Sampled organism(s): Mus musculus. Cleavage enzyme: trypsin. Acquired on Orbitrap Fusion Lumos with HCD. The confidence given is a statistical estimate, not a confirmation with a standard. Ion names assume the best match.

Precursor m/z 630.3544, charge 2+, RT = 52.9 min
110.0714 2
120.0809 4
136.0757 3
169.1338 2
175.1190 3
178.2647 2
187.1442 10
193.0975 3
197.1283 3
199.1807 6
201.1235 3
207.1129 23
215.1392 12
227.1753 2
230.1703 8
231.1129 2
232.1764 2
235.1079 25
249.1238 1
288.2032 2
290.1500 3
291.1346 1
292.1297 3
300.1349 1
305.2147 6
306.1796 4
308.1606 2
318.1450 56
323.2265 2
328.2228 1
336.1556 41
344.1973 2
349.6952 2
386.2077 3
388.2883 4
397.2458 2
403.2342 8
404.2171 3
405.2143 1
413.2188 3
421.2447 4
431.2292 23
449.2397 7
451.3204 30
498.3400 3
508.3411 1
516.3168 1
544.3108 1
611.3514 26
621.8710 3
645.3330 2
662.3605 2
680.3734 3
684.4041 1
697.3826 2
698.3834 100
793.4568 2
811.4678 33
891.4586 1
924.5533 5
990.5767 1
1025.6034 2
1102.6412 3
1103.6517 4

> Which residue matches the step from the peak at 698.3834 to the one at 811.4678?
The spacing of 113.0844 matches leucine or isoleucine (L/I), whose residue mass is 113.0841.

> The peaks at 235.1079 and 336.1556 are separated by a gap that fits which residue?
The residue mass of threonine (T) is 101.0477, which matches the gap of 101.0477.

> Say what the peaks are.
F immonium	120.0809
internal TL-CO	187.1442
internal TL-H2O	197.1283
internal LI-CO	199.1807
internal IS	201.1235
a_2	207.1129
internal TL	215.1392
internal LI	227.1753
internal FT-H2O	231.1129
b_2	235.1079
internal FT	249.1238
intact tag	305.2147
a_3	308.1606
b_3-H2O	318.1450
internal TLI	328.2228
b_3	336.1556
a_4	421.2447
b_4-H2O	431.2292
b_4	449.2397
y_1	451.3204
b_5-H2O	544.3108
y_2	611.3514
y_3-H2O	680.3734
y_3	698.3834
y_4-H2O	793.4568
y_4	811.4678
y_5	924.5533
y_6	1025.6034

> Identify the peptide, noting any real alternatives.
SFTLISC[Carbamidomethyl]K[TMTpro]
Conf.: very strong

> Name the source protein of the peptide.
Carnitine O-palmitoyltransferase 1, muscle isoform (Cpt1b, Q924X2), residues 456 to 463.

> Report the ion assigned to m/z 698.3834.
It is y_3 at m/z 698.3834: the last 3 residues (SCK), charge 1+.